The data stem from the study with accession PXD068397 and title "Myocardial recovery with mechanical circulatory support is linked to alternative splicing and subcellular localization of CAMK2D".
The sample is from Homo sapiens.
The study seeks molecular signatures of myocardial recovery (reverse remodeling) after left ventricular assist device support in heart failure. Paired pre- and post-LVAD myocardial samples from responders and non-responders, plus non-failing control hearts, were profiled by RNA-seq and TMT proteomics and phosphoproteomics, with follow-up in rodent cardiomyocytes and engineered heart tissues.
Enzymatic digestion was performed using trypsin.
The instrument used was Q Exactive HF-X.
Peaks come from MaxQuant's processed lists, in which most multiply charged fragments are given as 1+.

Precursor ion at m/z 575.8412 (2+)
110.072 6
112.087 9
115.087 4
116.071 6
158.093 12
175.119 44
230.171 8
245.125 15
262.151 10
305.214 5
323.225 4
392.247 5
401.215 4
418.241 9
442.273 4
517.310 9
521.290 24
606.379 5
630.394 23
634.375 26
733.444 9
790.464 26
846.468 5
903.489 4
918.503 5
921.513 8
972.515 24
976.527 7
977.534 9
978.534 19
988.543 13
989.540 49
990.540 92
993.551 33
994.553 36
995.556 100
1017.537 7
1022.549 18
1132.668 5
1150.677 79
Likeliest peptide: (+304.21)-SEIVGVSR
Match confidence: 0.99
Modified residues: a TMTpro tag on the N-terminus | Chemical formula: C43[13C]7H88N12[15N]2O16 | Calculated monoisotopic mass: 1149.6678 Da | Precursor mass error: +0.0 ppm | Share of listed intensity explained: 40% | Cleavages seen: 7 of 7 | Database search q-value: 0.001 | From protein: Plakophilin-2 (PKP2, Q99959) | Residues: 197-204 | Neutral mass: 1149.668 Da
Ion assignments: y1 = 175.119 | y2 = 262.151 | y4 = 418.241 | y5 = 517.310 | y6 = 630.394 | b1 = 392.247 | b2 = 521.290 | b3 = 634.375 | b4 = 733.444 | b5 = 790.464 | y1-17 = 158.093 | y2-17 = 245.125 | y4-17 = 401.215 | a3 = 606.379 | precursor = 1150.677 | immonium R-17 = 112.087 | cleaved tag = 305.214